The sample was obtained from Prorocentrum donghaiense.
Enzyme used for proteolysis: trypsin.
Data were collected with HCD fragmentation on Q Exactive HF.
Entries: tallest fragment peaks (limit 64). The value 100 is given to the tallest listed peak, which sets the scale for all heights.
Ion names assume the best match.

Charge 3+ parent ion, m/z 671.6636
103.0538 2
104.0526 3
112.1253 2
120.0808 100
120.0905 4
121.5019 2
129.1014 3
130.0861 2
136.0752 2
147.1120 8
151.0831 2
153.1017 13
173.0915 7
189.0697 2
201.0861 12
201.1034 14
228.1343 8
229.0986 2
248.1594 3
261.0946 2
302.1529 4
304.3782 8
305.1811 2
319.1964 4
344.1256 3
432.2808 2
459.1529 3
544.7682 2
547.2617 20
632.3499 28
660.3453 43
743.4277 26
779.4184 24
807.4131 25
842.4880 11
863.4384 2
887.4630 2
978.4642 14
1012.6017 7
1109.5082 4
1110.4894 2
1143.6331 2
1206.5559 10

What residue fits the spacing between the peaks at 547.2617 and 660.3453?
A gap of 113.0836 fits leucine or isoleucine (L/I), residue mass 113.0841.

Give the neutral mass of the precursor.
Evaluating 3 × (m/z − 1.00728) gives 2011.969 Da.

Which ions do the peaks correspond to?
immonium M 104.0526
immonium F 120.0808
y1-H2O 129.1014
y1-NH3 130.0861
y1 147.1120
int AT 173.0915
int PM-CO 201.1034
int PM 229.0986
y2 248.1594
y3 319.1964
int PMD 344.1256
y4 432.2808
int PMDD 459.1529
b5 547.2617
a6 632.3499
b6 660.3453
a7 779.4184
b7 807.4131
y8 863.4384
y9 978.4642
y10 1109.5082
y11 1206.5559

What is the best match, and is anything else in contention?
RGEFGIFPMDDNTTLATK (very high, 99%)

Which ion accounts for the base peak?
The ion at m/z 120.0808 is immonium F, corresponding to the immonium ion of phenylalanine.

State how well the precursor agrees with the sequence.
Referenced to the computed m/z of 671.6631, the error is +0.8 ppm.